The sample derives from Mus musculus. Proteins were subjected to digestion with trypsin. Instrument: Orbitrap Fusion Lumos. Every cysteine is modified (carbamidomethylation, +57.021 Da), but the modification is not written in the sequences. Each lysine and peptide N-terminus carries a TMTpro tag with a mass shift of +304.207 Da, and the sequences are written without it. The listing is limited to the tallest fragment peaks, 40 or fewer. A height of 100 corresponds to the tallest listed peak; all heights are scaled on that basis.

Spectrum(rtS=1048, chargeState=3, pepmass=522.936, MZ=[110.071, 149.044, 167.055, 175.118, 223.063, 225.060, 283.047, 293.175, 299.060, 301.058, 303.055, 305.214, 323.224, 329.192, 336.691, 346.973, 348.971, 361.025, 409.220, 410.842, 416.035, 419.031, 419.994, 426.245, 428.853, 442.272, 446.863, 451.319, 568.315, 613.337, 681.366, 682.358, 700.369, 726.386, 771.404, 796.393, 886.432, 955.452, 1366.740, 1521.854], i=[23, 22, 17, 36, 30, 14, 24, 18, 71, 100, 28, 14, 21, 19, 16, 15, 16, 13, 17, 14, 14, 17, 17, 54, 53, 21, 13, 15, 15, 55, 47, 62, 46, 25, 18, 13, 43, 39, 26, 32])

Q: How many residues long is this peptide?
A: It contains 13 residues.

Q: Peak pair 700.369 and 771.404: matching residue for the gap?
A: Peak-to-peak difference 71.035; matches alanine (A), residue mass 71.037.

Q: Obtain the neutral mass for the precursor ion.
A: With 1.00728 as the proton mass, (m/z − 1.00728) × 3 = 1565.786 Da.

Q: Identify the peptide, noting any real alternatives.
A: HGNSADSAPPPGR
Probability correct: 0.99

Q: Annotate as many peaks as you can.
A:
175.118: y(1) +R
329.192: y(3) +PG
426.245: y(4) +P
681.366: y(7) +SAP
796.393: y(8) +D
442.272: b(1) +H
613.337: b(3) +GN
700.369: b(4) +S
771.404: b(5) +A
886.432: b(6) +D
409.220: y(4)-NH3
682.358: b(4)-H2O
955.452: b(7)-H2O
110.071: H immonium
305.214: tag ion

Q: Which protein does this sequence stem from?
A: NLR family member X1 (Nlrx1, Q3TL44), residues 53 to 65.

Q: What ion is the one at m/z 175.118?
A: At m/z 175.118: y(1), corresponding to the last residue (R), charge 1+.

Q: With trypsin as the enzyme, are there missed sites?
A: Missed sites: 0.